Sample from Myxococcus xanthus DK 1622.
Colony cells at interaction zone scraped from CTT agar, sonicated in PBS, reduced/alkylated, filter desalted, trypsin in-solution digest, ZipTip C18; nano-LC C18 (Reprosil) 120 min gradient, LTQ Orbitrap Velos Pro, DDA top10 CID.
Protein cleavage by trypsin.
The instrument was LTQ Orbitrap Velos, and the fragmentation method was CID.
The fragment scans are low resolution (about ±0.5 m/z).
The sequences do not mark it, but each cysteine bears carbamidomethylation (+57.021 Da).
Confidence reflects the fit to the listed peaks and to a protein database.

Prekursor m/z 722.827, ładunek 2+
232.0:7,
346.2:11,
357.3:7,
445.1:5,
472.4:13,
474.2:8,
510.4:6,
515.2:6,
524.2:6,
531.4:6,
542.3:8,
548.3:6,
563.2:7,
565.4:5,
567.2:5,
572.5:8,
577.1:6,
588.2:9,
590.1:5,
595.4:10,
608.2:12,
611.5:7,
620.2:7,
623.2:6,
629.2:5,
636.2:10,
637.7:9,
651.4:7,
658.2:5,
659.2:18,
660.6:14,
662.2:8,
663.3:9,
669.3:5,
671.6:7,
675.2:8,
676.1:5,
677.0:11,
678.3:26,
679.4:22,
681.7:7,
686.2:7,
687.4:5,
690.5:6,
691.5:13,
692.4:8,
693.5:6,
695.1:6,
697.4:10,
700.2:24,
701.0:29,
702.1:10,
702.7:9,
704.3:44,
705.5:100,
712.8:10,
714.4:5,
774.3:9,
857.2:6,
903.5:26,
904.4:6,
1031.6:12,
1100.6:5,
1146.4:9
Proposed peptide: GIQDGAEDANQNGR
Confidence in the match: near certain, 99%
Mods: none | Explained intensity: 20% | Backbone bonds with an ion: 10 of 13 | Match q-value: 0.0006 | From protein: Lipoprotein (MXAN_0962, Q1DDQ0) | Protein's organism: Myxococcus xanthus | Neutral mass: 1443.639 Da | Cleavage: one end was not made by the enzyme | Order taken from the database: G1-I2, G5-A6, G13-R14
Assigned peaks: y_2 (232.0); y_3 (346.2); y_4 (474.2); b_6-H2O (524.2); b_6 (542.3); y_5 (588.2); y_12^2 (637.7); y_6 (659.2); y_7 (774.3); b_9 (857.2); y_8 (903.5); y_8+i (904.4); y_10 (1031.6); y_11 (1146.4)